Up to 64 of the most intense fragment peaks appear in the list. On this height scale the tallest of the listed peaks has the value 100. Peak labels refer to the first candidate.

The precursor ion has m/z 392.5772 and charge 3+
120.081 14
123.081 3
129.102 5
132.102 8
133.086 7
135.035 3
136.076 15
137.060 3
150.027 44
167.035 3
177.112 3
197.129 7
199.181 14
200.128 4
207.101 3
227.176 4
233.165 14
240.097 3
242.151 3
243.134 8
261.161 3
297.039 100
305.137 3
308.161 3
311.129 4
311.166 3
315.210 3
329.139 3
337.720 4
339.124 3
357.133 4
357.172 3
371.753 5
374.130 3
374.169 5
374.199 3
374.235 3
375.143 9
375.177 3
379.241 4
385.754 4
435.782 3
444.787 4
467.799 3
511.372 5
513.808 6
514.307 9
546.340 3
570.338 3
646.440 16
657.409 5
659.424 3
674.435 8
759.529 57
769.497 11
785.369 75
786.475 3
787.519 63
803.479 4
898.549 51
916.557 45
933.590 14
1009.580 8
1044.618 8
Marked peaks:
- 132.102: y1 +L
- 511.372: b4
- 674.435: b5 +Y
- 337.720: b5^2+
- 787.519: b6 +L
- 916.557: b7 +E
- 1044.618: b8 +Q
- 242.151: y2-H2O
- 243.134: y2-NH3
- 657.409: b5-NH3
- 385.754: b6-NH3^2+
- 898.549: b7-H2O
- 513.808: b8-H2O^2+
- 514.307: b8-NH3^2+
- 646.440: a5
- 759.529: a6
- 546.340: int(LRLY)
- 136.076: immonium Y
Candidate peptides:
1. KLRLYLEQL (prob. 98%)
Precursor mass error: +2.0 ppm
Share of listed intensity explained: 42%
Species: Homo sapiens

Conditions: The sample derives from Homo sapiens. Sample conditions: material: primary tumor tissue (colon); clinical group: colorectal adenocarcinoma; extract: HLA class I peptides (W6/32 immunoprecipitation). Keep in mind that nobody digested this sample with a protease before measuring it. For these measurements the instrument was Orbitrap Ascend.